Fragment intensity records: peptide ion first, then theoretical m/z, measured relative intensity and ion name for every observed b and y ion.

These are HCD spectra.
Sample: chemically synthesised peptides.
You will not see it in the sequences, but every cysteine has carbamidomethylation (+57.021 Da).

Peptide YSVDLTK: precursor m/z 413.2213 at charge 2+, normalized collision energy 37
(147.113 4399) y1
(248.160 9999) y2
(251.103 1300) b2
(361.245 3501) y3
(476.271 3899) y4
(575.340 2199) y5
(662.372 4399) y6

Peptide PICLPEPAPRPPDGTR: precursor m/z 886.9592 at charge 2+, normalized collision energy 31
(175.119 1817) y1
(211.144 909) b2
(333.188 9999) y3
(371.175 4545) b3
(484.259 1363) b4
(532.286 2727) y10++
(642.321 1363) y6
(645.333 909) y12++
(701.875 454) y13++
(710.354 454) b6
(781.891 909) y14++
(878.444 3635) b8
(1063.564 909) y10
(1131.598 909) b10
(1289.660 454) y12
(1440.730 4545) b13

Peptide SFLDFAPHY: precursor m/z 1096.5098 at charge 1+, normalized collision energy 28
(319.140 1700) y2
(348.192 100) b3
(416.193 9999) y3
(463.219 400) b4
(487.230 1000) y4
(610.287 200) b5
(634.298 1000) y5
(681.324 400) b6
(749.325 300) y6
(778.377 100) b7
(862.409 300) y7
(915.436 700) b8

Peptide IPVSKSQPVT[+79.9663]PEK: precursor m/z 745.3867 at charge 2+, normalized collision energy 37
(147.113 3899) y1
(211.144 8598) b2
(276.155 2500) y2
(310.213 1700) b3
(373.208 9999) y3
(397.245 1899) b4
(525.340 1800) b5
(612.372 800) b6
(688.845 1300) y12++
(740.430 2099) b7
(750.343 3899) y6
(965.434 2099) y8
(1180.561 1400) y10
(1279.629 700) y11